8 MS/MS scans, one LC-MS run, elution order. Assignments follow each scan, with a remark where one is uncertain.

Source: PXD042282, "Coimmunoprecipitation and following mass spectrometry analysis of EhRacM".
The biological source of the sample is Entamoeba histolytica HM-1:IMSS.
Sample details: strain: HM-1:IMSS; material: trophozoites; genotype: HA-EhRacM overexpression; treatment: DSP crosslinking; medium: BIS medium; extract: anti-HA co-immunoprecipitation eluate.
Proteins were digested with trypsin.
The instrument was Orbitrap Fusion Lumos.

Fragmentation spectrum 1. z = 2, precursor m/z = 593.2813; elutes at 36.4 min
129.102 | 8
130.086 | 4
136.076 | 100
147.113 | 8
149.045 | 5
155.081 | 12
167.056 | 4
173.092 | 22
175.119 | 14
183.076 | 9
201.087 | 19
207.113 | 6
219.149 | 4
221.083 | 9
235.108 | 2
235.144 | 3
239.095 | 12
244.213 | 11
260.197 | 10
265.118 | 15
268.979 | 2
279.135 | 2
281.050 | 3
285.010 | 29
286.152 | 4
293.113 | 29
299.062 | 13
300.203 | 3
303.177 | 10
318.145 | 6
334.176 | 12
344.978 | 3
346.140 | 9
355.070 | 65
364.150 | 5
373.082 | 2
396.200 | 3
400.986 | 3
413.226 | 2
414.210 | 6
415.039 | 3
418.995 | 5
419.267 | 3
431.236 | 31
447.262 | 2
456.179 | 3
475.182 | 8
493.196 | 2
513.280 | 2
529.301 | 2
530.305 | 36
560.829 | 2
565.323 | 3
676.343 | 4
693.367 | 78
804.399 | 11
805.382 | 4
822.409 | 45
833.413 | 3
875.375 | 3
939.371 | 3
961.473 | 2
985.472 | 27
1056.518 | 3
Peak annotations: 175.119 y1 +R, 303.177 y2 +Q, 431.236 y3 +Q, 530.305 y4 +V, 693.367 y5 +Y, 822.409 y6 +E, 985.472 y7 +Y, 1056.518 y8 +A, 201.087 b2 +EA, 364.150 b3 +Y, 493.196 b4 +E, 286.152 y2-NH3, 413.226 y3-H2O, 414.210 y3-NH3, 513.280 y4-NH3, 676.343 y5-NH3, 804.399 y6-H2O, 805.382 y6-NH3, 183.076 b2-H2O, 346.140 b3-H2O, 475.182 b4-H2O, 173.092 a2, 207.113 internal AY-CO, 235.108 internal AY, 265.118 internal YE-CO, 293.113 internal YE, 456.179 internal YEY, 136.076 imm Y
ID: EAYEYVQQR (almost certain)
Intensity explained: 65% | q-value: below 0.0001

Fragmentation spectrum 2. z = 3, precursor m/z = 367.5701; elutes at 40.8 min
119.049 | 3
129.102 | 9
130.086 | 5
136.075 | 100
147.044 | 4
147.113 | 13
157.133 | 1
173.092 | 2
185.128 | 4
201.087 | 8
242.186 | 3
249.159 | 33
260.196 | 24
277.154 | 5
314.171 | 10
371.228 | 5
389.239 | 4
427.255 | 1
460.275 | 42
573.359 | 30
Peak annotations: 147.113 y1 +K, 129.102 y1-H2O, 130.086 y1-NH3
ID: IILQHLHVK (about even); IEAIRKEIK as its M+1 isotope (less likely)

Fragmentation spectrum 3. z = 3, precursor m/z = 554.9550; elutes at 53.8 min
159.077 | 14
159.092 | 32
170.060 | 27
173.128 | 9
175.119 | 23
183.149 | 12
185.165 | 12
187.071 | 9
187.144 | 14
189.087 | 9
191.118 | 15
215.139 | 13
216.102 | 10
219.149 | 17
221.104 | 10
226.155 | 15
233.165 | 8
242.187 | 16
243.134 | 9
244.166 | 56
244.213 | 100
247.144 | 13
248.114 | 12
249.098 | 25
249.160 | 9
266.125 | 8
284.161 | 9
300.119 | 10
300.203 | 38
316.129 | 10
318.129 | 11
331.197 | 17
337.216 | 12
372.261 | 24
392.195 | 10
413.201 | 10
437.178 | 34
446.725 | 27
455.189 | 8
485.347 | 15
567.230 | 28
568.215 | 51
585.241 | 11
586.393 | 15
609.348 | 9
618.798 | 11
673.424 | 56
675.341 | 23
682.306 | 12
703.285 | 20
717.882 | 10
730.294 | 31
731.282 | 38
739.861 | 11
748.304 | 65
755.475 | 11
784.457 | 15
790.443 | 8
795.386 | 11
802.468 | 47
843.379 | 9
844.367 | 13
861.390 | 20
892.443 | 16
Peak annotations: 244.166 y2 +PK, 372.261 y3 +K, 485.347 y4 +I, 586.393 y5 +T, 673.424 y6 +S, 337.216 y6(2+), 802.468 y7 +E, 266.125 b2 +QH, 585.241 b5 +FGD, 748.304 b6 +Y, 861.390 b7 +L, 226.155 y2-H2O, 784.457 y7-H2O, 248.114 b2-H2O, 249.098 b2-NH3, 567.230 b5-H2O, 568.215 b5-NH3, 730.294 b6-H2O, 731.282 b6-NH3, 843.379 b7-H2O, 844.367 b7-NH3, 187.144 internal TI-CO, 189.087 internal ST, 215.139 internal TI, 242.187 internal IK, 243.134 internal LE, 300.119 internal EST-H2O, 318.129 internal EST
ID: QHFGDYLESTIKPK (almost certain)
Intensity explained: 51% | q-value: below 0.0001

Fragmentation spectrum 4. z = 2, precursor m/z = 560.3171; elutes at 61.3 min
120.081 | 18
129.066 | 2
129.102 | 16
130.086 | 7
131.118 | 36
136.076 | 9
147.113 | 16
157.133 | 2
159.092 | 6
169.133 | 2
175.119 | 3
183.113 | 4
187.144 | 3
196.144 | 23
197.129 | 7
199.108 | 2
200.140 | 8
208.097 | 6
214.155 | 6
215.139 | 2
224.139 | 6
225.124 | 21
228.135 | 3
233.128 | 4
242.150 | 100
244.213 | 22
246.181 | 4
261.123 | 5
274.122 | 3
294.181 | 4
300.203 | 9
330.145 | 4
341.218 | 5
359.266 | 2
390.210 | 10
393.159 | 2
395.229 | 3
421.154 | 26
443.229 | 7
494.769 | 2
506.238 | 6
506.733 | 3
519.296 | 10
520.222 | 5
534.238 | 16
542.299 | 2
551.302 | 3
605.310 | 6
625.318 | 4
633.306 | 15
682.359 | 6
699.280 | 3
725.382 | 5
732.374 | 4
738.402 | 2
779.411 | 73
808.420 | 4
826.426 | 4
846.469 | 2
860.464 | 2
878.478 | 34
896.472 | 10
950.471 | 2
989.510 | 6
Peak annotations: 147.113 y1 +K, 246.181 y2 +V, 359.266 y3 +I, 519.296 y4 +C[Carbamidomethyl], 682.359 y5 +Y, 779.411 y6 +P, 390.210 y6(2+), 878.478 y7 +V, 242.150 b2 +LQ, 341.218 b3 +V, 129.102 y1-H2O, 130.086 y1-NH3, 989.510 y8-NH3, 224.139 b2-H2O, 225.124 b2-NH3, 214.155 a2, 169.133 internal VP-CO, 197.129 internal VP, 200.140 internal QV-CO, 228.135 internal QV, 233.128 internal PY-CO, 261.123 internal PY, 274.122 internal C[Carbamidomethyl]I, 421.154 internal PYC[Carbamidomethyl], 520.222 internal VPYC[Carbamidomethyl], 534.238 internal PYC[Carbamidomethyl]I, 633.306 internal PYC[Carbamidomethyl]IV, 136.076 imm Y
ID: LQVPYC[Carbamidomethyl]IVK (almost certain)
Intensity explained: 65% | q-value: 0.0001

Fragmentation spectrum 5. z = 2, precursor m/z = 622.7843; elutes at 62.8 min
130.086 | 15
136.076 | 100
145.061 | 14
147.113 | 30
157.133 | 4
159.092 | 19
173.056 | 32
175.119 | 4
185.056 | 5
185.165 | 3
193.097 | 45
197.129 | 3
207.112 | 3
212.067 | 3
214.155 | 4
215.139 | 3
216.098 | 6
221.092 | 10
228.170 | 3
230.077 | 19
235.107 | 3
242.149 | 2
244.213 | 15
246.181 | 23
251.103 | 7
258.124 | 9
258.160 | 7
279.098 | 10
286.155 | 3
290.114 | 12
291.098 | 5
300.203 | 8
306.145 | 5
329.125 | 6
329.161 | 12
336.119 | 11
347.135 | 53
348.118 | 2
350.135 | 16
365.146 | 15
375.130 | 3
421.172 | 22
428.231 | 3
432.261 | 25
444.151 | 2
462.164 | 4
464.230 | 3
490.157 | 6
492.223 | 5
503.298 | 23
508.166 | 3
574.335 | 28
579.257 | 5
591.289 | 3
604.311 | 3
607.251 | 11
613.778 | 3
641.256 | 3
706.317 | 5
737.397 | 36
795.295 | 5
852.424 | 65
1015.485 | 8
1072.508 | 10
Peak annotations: 147.113 y1 +K, 246.181 y2 +V, 432.261 y3 +W, 503.298 y4 +A, 574.335 y5 +A, 737.397 y6 +Y, 852.424 y7 +D, 1015.485 y8 +Y, 1072.508 y9 +G, 173.056 b2 +GD, 230.077 b3 +G, 508.166 b5 +YD, 130.086 y1-NH3, 228.170 y2-H2O, 212.067 b3-H2O, 375.130 b4-H2O, 490.157 b5-H2O, 795.295 b8-H2O, 145.061 a2, 613.778 prec-H2O(2+), 193.097 internal GY-CO, 207.112 internal YA-CO, 221.092 internal GY, 235.107 internal YA, 251.103 internal YD-CO, 258.124 internal AW, 258.160 internal WV-CO, 279.098 internal YD, 286.155 internal WV, 306.145 internal YAA, 329.161 internal AAW, 336.119 internal DGY, 350.135 internal DYA, 421.172 internal DYAA, 428.231 internal AAWV, 492.223 internal YAAW, 136.076 imm Y, 159.092 imm W
ID: GDGYDYAAWVK (almost certain)
Intensity explained: 77% | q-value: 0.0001

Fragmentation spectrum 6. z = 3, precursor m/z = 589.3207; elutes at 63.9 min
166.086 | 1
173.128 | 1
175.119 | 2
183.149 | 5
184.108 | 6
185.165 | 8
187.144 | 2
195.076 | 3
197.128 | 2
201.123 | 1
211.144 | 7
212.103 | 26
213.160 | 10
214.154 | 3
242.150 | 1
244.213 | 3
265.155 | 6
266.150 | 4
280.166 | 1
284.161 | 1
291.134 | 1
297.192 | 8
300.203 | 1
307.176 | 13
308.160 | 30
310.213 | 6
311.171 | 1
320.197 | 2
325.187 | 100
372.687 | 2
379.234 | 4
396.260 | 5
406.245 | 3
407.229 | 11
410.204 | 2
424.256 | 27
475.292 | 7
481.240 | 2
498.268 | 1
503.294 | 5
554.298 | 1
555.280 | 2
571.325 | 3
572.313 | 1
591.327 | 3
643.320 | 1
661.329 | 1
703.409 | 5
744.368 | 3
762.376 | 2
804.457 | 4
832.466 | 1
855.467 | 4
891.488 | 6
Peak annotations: 175.119 y1 +R, 503.294 y5, 703.409 y7 +IS, 804.457 y8 +T, 891.488 y9 +S, 242.150 b2 +QI, 498.268 b6, 661.329 b7 +Y, 762.376 b8 +T, 572.313 y6-H2O, 410.204 b5-NH3, 481.240 b6-NH3, 643.320 b7-H2O, 744.368 b8-H2O, 214.154 a2
ID: QIAGGAYTLSTISGATVR (highly likely)
Intensity explained: 11% | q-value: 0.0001

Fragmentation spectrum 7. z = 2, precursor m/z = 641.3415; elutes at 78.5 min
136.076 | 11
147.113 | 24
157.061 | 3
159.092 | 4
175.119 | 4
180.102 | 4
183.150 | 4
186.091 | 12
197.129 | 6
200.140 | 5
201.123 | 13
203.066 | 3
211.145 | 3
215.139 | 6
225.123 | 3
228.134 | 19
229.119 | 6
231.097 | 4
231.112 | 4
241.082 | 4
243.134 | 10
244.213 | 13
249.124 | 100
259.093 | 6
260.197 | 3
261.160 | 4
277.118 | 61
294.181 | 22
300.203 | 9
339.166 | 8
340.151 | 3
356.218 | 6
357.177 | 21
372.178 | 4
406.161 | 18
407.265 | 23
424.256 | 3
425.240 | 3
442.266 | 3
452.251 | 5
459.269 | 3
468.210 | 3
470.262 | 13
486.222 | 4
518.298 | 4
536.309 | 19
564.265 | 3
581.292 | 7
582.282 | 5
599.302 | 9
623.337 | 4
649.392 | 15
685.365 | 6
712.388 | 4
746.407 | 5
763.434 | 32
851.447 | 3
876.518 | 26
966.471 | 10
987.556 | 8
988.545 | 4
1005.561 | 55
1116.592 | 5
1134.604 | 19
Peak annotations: 147.113 y1 +K, 294.181 y2 +F, 407.265 y3 +L, 536.309 y4 +E, 649.392 y5 +L, 763.434 y6 +N, 876.518 y7 +L, 1005.561 y8 +E, 1134.604 y9 +E, 277.118 b2 +FE, 406.161 b3 +E, 518.298 y4-H2O, 746.407 y6-NH3, 987.556 y8-H2O, 1116.592 y9-H2O, 249.124 a2, 200.140 internal LN-CO, 215.139 internal EL-CO, 225.123 internal EL-H2O, 228.134 internal LN, 231.097 internal EE-CO, 241.082 internal EE-H2O, 243.134 internal EL, 259.093 internal EE, 261.160 internal LF, 339.166 internal ELN-H2O, 356.218 internal LEL, 357.177 internal ELN, 372.178 internal EEL, 470.262 internal ELNL, 486.222 internal EELN
ID: FEELNLELFK (almost certain)
Intensity explained: 75% | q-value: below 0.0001

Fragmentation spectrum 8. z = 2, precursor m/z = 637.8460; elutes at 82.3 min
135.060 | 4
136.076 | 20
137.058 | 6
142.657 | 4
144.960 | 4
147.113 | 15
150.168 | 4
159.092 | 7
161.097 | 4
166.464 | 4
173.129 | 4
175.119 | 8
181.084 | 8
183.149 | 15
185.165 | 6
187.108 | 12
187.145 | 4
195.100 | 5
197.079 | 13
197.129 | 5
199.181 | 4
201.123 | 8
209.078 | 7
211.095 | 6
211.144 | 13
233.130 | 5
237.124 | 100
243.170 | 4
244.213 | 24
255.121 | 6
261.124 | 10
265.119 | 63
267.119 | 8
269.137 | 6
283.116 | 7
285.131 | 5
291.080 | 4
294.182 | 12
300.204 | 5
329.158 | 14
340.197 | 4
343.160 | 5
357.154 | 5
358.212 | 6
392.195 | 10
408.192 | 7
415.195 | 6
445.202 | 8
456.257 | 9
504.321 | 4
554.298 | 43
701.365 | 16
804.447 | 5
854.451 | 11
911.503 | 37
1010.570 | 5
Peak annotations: 147.113 y1 +K, 294.182 y2 +F, 554.298 y4 +PY, 701.365 y5 +F, 911.503 y7 +PL, 456.257 y7(2+), 1010.570 y8 +V, 265.119 b2 +TY, 237.124 a2, 183.149 internal PL-CO, 197.129 internal VP, 211.144 internal PL, 233.130 internal PY-CO, 261.124 internal PY, 358.212 internal PLF, 408.192 internal FPY, 136.076 imm Y
ID: TYVPLFPYFK (almost certain)
Intensity explained: 59% | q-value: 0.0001